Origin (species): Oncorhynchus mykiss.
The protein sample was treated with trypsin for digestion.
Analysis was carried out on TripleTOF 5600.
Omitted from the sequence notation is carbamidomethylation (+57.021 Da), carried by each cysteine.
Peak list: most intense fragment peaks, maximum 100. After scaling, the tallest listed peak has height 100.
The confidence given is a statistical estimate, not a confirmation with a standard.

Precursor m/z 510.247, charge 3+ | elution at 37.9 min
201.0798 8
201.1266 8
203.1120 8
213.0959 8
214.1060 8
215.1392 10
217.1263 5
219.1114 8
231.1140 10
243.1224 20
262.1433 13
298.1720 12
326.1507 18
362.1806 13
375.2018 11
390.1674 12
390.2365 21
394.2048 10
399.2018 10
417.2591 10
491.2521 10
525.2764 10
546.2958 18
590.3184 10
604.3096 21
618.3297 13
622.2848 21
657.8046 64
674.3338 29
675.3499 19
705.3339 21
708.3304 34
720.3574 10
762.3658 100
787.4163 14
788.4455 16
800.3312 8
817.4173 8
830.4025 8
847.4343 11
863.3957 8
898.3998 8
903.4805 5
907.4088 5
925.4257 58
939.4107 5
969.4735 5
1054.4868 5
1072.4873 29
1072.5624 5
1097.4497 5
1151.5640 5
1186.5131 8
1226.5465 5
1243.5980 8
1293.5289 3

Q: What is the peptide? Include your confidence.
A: {"LTAGNFYGDAEKDK": "99%"}

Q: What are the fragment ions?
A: 215.1392 = b2; 262.1433 = y2; 390.2365 = y3; 590.3184 = y5; 604.3096 = b6; 622.2848 = y11(2+); 657.8046 = y12(2+); 705.3339 = y6; 708.3304 = y13(2+); 762.3658 = y7; 907.4088 = y8-18; 925.4257 = y8; 939.4107 = b9; 1054.4868 = y9-18; 1072.4873 = y9; 1226.5465 = y11-17

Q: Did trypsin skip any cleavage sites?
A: 1 altogether: after K12.

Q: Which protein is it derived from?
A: Calreticulin (A0A8C7M2H3), residues 52 to 65; the same sequence is also encoded elsewhere (other genes: 4).

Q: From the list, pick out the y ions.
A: y2, y3, y5, y6, y7, y8, y9, y11, y12 and y13.